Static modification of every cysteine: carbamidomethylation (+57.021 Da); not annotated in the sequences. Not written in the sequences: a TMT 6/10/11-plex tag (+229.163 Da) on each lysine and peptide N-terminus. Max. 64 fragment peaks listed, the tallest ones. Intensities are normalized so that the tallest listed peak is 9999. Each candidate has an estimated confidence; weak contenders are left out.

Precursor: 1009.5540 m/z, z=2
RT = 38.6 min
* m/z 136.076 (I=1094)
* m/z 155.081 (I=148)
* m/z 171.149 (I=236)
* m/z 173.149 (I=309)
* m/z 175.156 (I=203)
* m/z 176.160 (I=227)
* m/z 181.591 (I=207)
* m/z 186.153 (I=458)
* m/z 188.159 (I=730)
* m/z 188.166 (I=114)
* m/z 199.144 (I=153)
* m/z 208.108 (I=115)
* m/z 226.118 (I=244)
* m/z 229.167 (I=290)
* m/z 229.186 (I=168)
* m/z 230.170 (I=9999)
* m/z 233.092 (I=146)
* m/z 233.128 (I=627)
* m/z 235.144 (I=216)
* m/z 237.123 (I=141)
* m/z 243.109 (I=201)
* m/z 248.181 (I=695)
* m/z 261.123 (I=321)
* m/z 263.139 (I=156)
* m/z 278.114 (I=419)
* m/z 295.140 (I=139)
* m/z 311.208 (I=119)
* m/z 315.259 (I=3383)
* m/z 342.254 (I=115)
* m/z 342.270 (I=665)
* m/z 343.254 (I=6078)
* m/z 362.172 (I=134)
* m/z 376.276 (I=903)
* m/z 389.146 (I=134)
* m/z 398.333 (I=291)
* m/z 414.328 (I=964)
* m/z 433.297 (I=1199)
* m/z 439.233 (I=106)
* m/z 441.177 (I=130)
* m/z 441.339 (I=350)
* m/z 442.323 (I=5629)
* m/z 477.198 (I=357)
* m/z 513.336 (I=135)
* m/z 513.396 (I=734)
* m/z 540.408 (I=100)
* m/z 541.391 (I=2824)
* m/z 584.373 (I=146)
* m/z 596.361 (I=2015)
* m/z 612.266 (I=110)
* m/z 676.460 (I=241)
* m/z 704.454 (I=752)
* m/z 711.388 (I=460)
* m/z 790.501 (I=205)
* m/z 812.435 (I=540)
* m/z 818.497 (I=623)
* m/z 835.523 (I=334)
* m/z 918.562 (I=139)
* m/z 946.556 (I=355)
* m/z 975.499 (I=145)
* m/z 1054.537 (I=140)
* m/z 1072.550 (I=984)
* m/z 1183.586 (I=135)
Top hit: IVVYNQPYTDYGK (prob. 99%)
Modifications: only the fixed ones | Elemental formula: C89[13C]8H146N18[15N]2O26 | Monoisotopic mass: 2017.0926 Da | Intensity explained: 86% | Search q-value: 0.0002 | Order not fixed by the main ion series: none
Fragment ions:
- 136.076: imm. Y
- 171.149: int VV-CO
- 199.144: int VV
- 226.118: int QP
- 230.170: intact tag
- 233.128: int PY-CO
- 235.144: int VY-CO
- 243.109: int NQ
- 261.123: int PY
- 263.139: int VY
- 278.114: int YN
- 315.259: a1
- 343.254: b1
- 362.172: int PYT
- 376.276: y1
- 414.328: a2
- 433.297: y2
- 442.323: b2
- 477.198: int PYTD
- 513.396: a3
- 541.391: b3
- 596.361: y3
- 676.460: a4
- 704.454: b4
- 711.388: y4
- 790.501: a5
- 812.435: y5
- 818.497: b5
- 918.562: a6
- 946.556: b6
- 975.499: y6
- 1054.537: y7-H2O
- 1072.550: y7
- 1183.586: y8-NH3

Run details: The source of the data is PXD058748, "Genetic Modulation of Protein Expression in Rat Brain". Taxonomy: Rattus norvegicus. Experimental condition: material: whole brain. The digestion used trypsin. Acquisition details: instrument Orbitrap Fusion, fragmentation HCD.